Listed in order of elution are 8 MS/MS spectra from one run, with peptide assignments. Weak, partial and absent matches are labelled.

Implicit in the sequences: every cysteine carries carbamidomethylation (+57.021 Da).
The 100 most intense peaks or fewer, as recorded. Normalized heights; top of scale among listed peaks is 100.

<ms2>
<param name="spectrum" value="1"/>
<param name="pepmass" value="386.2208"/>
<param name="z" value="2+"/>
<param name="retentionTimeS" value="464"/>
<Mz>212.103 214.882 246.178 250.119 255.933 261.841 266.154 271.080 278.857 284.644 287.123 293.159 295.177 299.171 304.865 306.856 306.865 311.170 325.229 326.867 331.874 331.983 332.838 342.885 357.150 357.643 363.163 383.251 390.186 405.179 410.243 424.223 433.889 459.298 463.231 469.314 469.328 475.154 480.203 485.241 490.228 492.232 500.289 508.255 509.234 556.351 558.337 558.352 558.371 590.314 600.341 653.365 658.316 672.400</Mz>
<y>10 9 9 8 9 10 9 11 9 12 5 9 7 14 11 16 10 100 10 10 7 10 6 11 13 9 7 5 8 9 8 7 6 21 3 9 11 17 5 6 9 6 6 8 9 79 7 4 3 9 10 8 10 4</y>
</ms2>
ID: TNPNVVK
Probability: 0.90
Mods: none
Mass error: -2.1 ppm
Order taken from the database: T1-N2, N4-V5, V6-K7
Explained peaks: y2+ +VK at 246.178, y4+ +NV at 459.298, y5+ +P at 556.351, y6-NH3+ at 653.365, b5-H2O+ at 508.255, b5-NH3+ at 509.234, int. PNV at 311.170

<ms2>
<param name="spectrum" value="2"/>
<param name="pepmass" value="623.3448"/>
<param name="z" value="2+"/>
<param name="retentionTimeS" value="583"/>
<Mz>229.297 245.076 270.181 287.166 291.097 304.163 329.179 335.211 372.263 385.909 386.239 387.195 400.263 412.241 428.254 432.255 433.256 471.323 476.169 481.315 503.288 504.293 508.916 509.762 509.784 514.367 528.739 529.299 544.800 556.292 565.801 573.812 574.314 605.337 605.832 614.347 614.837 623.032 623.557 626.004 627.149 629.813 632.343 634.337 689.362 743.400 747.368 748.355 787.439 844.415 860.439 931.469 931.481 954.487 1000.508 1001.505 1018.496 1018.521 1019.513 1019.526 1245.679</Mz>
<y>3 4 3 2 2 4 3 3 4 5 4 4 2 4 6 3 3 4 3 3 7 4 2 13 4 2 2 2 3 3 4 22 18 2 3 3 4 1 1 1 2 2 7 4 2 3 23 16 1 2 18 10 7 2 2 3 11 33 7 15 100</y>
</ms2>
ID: VKSAIDEAKER
Probability: 0.99
Mods: none
Mass error: +2.1 ppm
Order taken from the database: E10-R11
Explained peaks: y2+ +ER at 304.163, y3+ +K at 432.255, y4+ +A at 503.288, y5+ +E at 632.343, y6+ +D at 747.368, y7+ +I at 860.439, y8+ +A at 931.481, y9+ +S at 1018.521, y9++ at 509.762, y10++ +K at 573.812, b4+ at 386.239, b6+ +ID at 614.347, b7+ +E at 743.400, y9-H2O+ at 1000.508, y9-NH3+ at 1001.505, b5-H2O+ at 481.315, p-NH3++ at 614.837, p+ at 1245.679, int. DE at 245.076, y4+ iso1 at 504.293, y10++ iso1 at 574.314, y9+ iso1 at 1019.526

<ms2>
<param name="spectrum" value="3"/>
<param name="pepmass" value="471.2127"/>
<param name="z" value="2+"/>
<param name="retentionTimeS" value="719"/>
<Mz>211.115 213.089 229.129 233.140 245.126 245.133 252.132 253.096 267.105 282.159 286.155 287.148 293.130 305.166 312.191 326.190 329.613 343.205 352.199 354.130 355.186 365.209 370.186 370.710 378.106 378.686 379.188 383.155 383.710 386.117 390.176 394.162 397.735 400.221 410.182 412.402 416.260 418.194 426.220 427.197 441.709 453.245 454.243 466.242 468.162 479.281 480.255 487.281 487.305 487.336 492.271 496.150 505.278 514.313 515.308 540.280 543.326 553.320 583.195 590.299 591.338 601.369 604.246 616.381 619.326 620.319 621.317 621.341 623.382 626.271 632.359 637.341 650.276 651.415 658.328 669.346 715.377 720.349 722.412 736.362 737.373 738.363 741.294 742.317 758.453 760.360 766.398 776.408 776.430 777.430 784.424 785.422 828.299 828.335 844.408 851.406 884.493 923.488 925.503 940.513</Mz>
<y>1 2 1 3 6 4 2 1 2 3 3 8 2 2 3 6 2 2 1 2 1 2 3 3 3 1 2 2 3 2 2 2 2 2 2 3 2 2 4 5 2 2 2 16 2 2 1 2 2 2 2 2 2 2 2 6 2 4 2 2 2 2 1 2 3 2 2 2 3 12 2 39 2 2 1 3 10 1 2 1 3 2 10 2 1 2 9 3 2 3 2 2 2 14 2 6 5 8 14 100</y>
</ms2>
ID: LSDCGYAR
Probability: 0.90
Mods: only the fixed ones
Mass error: +3.8 ppm
Order taken from the database: G5-R8
Explained peaks: y4+ at 466.242, y5+ +C at 626.271, y6+ +D at 741.294, y7+ +S at 828.335, y2-NH3+ at 229.129

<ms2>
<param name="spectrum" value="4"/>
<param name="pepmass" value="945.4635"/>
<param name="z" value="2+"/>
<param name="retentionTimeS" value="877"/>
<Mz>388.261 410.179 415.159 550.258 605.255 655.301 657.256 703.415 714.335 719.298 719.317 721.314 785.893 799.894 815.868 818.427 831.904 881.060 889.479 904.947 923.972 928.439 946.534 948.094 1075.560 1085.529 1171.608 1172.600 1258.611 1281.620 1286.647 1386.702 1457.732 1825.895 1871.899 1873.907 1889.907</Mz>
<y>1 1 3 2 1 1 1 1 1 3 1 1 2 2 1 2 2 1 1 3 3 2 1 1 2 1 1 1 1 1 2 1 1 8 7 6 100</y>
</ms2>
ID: EVM[Oxidation]GATNPANADEGTIRK
Probability: 0.60
Explained peaks: y6+ at 703.415, y7+ +D at 818.427, y8+ +A at 889.479, y11+ +PAN at 1171.608, y13+ +TN at 1386.702, y14+ +A at 1457.732, b6+ at 605.255, b7+ +N at 719.298, b4-H2O+ at 415.159, b7-CH4SO+ at 655.301, p+ at 1889.907

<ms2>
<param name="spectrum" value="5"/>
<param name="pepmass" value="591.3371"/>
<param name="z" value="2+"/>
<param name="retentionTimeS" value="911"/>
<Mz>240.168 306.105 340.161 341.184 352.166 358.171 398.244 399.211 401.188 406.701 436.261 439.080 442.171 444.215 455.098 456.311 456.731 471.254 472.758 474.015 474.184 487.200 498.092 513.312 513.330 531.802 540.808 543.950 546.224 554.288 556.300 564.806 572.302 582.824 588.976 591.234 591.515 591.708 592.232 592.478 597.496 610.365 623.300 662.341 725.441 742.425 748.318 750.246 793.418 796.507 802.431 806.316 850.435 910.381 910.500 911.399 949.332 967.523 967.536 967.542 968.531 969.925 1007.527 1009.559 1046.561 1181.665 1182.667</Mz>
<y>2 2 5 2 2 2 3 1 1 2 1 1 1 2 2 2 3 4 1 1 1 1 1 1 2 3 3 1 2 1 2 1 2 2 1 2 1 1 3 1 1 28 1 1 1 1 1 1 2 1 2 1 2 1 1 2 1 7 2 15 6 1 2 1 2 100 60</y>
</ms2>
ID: TIGDGKPGPIAR
Probability: 0.99
Mods: none
Mass error: +2.7 ppm
Order taken from the database: G5-K6, G8-R12
Explained peaks: y5+ at 513.312, y6+ +P at 610.365, y8++ +GK at 398.244, y9+ +D at 910.500, y10+ +G at 967.536, y11++ +I at 540.808, b6+ at 572.302, y11-H2O++ at 531.802, b6-H2O+ at 554.288, p-NH3++ at 582.824, p+ at 1181.665, int. GDGK at 358.171, p+ iso1 at 1182.667

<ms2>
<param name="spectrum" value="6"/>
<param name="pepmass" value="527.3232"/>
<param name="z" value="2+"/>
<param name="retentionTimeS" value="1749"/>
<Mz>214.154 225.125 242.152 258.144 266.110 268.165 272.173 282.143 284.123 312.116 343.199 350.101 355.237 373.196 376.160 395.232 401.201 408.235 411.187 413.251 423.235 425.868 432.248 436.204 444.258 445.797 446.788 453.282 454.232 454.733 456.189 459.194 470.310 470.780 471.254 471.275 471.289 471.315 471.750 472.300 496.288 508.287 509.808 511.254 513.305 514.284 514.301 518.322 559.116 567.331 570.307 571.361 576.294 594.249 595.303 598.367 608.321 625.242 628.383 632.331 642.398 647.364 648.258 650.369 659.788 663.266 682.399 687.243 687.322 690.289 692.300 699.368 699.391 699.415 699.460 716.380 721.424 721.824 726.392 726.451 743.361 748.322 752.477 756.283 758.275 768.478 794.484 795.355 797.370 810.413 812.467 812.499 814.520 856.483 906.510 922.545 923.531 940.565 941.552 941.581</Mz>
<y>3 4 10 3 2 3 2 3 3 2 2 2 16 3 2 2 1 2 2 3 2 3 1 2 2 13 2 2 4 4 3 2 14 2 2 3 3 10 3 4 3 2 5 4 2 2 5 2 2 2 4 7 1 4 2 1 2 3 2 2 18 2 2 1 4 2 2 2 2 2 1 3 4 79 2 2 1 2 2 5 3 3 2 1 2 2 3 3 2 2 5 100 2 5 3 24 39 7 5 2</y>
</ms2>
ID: IQLGATPVVR
Probability: 0.99
Mods: none
Mass error: -2.3 ppm
Order taken from the database: P7-R10
Explained peaks: y4+ at 470.310, y5+ +T at 571.361, y6+ +A at 642.398, y7+ +G at 699.415, y8+ +L at 812.499, y9+ +Q at 940.565, y9++ at 470.780, b2+ +IQ at 242.152, b3+ +L at 355.237, y4-NH3+ at 453.282, y7-NH3+ at 682.399, y8-H2O+ at 794.484, y9-H2O+ at 922.545, y9-NH3+ at 923.531, b2-NH3+ at 225.125, b4-NH3+ at 395.232, a2+ at 214.154, p-H2O++ at 518.322, int. LGAT at 343.199

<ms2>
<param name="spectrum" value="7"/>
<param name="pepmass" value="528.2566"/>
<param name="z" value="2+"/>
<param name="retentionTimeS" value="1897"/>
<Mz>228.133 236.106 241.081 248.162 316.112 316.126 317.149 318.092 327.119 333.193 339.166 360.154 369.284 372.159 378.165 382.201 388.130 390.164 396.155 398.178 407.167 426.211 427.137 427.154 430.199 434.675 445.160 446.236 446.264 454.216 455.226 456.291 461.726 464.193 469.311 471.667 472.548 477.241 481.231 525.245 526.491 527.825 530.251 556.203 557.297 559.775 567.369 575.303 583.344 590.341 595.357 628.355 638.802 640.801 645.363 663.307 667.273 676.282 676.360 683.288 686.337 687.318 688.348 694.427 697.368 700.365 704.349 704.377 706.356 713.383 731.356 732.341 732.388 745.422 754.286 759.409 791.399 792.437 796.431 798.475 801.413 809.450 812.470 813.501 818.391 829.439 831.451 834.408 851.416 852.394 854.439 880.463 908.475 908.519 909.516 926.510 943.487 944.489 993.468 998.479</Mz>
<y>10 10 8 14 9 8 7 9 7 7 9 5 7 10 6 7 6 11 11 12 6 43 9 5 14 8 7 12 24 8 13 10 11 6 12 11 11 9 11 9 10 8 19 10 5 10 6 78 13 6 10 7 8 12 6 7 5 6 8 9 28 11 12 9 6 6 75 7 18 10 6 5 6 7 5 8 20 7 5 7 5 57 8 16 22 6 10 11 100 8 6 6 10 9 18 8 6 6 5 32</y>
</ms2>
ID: GFFEEEGIK
Probability: 0.99
Mods: none
Mass error: +1.4 ppm
Order taken from the database: E6-K9
Explained peaks: y4+ at 446.264, y5+ +E at 575.303, y6+ +E at 704.349, y7+ +F at 851.416, y7++ at 426.211, y8+ +F at 998.479, y5-H2O+ at 557.297, y6-H2O+ at 686.337, y6-NH3+ at 687.318, int. EEG at 316.112, int. EEEG at 445.160

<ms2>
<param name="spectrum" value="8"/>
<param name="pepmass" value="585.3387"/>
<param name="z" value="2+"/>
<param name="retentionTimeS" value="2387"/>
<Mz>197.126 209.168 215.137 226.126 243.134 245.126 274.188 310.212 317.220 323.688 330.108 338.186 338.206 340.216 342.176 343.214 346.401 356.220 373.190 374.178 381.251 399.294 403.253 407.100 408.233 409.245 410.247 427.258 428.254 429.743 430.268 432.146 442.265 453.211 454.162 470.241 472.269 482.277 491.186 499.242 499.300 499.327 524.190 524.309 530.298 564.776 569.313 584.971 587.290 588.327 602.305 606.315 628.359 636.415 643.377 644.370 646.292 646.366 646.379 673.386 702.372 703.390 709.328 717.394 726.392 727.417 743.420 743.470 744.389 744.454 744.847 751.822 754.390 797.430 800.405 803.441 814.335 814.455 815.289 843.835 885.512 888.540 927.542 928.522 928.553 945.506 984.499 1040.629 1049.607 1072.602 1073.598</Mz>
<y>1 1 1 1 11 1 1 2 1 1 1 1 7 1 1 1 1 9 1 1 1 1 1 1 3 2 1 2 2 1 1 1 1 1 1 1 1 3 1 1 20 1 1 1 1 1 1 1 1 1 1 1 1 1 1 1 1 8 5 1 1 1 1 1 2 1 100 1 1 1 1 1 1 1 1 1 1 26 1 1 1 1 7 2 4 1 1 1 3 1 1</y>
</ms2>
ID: ELLAPFPGAVR
Probability: 0.99
Mods: none
Mass error: +2.1 ppm
Order taken from the database: P7-A9, V10-R11
Explained peaks: y2+ +VR at 274.188, y5+ +PGA at 499.300, y6+ +F at 646.366, y6++ at 323.688, y7+ +P at 743.420, y8+ +A at 814.455, y9+ +L at 927.542, y10+ +L at 1040.629, b2+ +EL at 243.134, b3+ +L at 356.220, b4+ +A at 427.258, b5+ +P at 524.309, y5-NH3+ at 482.277, y7-NH3+ at 726.392, y8-NH3+ at 797.430, b3-H2O+ at 338.206, b4-H2O+ at 409.245, a2+ at 215.137, int. FPGA at 373.190, int. PFPGA at 470.241, int. PFPGAV at 569.313, b4-H2O+ iso1 at 410.247, y9+ iso1 at 928.553

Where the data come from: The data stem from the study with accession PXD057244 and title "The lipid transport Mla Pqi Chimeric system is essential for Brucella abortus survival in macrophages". The sample derives from Brucella abortus. The study characterises Mpc, a lipid transport complex with homology to the Mla and Pqi systems, in Brucella abortus, looking at its roles in envelope stress tolerance, macrophage survival and outer membrane vesicle lipid composition. This proteomics dataset is a Strep-tag pull-down of MpcA from a strain carrying chromosomal MpcA-StrepTag, used to identify its interaction partners. The sample: material: cell lysate; extract: Strep-tag affinity pull-down of MpcA (MagStrep XT beads). For digestion, trypsin was used. The instrument was timsTOF Pro.